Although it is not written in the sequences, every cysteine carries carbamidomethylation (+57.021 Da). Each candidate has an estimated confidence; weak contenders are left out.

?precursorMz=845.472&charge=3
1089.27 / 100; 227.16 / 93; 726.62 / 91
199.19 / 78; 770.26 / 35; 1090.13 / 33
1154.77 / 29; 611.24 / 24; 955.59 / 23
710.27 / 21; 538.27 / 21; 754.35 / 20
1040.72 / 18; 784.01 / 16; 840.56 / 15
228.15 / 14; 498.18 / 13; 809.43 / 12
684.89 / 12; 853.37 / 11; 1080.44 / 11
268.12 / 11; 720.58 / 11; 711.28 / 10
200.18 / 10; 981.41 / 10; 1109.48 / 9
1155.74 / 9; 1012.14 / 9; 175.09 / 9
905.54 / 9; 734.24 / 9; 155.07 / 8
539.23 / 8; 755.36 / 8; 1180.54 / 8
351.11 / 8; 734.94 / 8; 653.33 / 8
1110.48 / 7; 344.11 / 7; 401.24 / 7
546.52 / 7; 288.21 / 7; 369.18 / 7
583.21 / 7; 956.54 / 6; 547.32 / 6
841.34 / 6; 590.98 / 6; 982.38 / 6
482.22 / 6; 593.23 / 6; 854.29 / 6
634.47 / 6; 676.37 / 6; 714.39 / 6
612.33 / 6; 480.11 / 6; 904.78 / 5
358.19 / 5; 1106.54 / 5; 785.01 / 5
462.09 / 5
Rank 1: IIMPGLTELVVTSAQQVTDHLIR
Match confidence: secure
PTMs: none; Elemental formula: C112H192N30O34S; Theoretical neutral mass: 2533.3938 Da; Bonds covered: 19 of 22; Protein: EG:BACR25B3.9 protein (Klp3A, Q9XZ29); Protein positions: 170-192; Observed mass: 2533.394 Da; Order not fixed by the main ion series: T7-E8, T12-S13
Fragment matches:
- y20²⁺, 1089.27
- b2, 227.16
- y20³⁺, 726.62
- a2, 199.19
- y21³⁺, 770.26
- y21²⁺, 1154.77
- y17²⁺, 955.59
- y4, 538.27
- y6, 754.35
- y19²⁺, 1040.72
- y14²⁺, 784.01
- y15²⁺, 840.56
- y12²⁺, 684.89
- y7, 853.37
- y8, 981.41
- y9, 1109.48
- y18²⁺, 1012.14
- y1, 175.09
- y13²⁺, 734.24
- y4 13C, 539.23
- y6 13C, 755.36
- y10, 1180.54
- y5, 653.33
- y9 13C, 1110.48
- y3, 401.24
- y2, 288.21
- y10²⁺, 590.98
- y8 13C, 982.38
- y7 13C, 854.29
- b3, 358.19

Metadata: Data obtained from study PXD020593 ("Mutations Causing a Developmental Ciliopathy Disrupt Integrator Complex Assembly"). The study's record names Drosophila melanogaster and Homo sapiens. The sample: strain: S2. The proteins were cleaved with trypsin. The instrument was Orbitrap Fusion. Expect fragment mass errors of up to 0.5 m/z.